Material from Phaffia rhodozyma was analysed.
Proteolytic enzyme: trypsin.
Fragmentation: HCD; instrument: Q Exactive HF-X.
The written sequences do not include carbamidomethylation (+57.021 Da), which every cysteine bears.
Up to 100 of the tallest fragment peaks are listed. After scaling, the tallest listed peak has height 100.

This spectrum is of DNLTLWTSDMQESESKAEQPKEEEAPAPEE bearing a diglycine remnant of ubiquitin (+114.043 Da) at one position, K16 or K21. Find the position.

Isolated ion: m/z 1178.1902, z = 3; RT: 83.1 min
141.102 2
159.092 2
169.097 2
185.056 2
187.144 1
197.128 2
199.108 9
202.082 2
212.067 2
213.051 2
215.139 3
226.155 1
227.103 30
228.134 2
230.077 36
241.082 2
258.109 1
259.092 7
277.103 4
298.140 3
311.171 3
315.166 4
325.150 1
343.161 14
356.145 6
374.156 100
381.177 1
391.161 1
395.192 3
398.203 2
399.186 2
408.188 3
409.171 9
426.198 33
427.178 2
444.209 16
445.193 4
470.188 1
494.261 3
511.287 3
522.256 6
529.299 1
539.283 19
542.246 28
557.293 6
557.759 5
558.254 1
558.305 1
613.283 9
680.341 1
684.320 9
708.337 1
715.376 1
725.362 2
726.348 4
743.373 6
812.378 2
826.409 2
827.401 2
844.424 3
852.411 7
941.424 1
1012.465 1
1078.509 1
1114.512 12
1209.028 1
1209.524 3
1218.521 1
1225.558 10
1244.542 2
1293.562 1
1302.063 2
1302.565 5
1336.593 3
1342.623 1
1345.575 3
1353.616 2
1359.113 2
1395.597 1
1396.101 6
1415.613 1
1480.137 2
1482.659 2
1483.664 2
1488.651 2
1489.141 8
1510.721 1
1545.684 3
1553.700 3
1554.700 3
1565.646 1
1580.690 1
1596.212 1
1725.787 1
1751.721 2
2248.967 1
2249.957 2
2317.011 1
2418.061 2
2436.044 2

K16 accounts for y11+ at 1225.558, y13+ at 1482.659 and y14+ at 1553.700, which K21 cannot do. Modification site K16, peptide DNLTLWTSDMQESESK[GG]AEQPKEEEAPAPEE.

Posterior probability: 99%
Peak identities:
277.103,y2+
374.156,y3+
445.193,y4+
542.246,y5+
613.283,y6+
1225.558,y11+
1353.616,y12+
1482.659,y13+
1553.700,y14+
1395.597,y24++
1488.651,y25++
230.077,b2+
343.161,b3+
444.209,b4+
557.293,b5+
743.373,b6+
844.424,b7+
259.092,y2-H2O+
356.145,y3-H2O+
1336.593,y12-NH3+
1480.137,y25-NH3++
212.067,b2-H2O+
213.051,b2-NH3+
325.150,b3-H2O+
426.198,b4-H2O+
427.178,b4-NH3+
539.283,b5-H2O+
725.362,b6-H2O+
726.348,b6-NH3+
826.409,b7-H2O+
827.401,b7-NH3+
202.082,a2+
315.166,a3+
529.299,a5+
715.376,a6+
141.102,int. AP-CO
169.097,int. AP
187.144,int. LT-CO
197.128,int. LT-H2O
199.108,int. PE-CO
215.139,int. LT
226.155,int. PK
227.103,int. PE
228.134,int. NL
258.109,int. QE
298.140,int. EAP
395.192,int. PAPE
684.320,int. PKEEEA
159.092,immonium W
1483.664,y13+ isotope
1554.700,y14+ isotope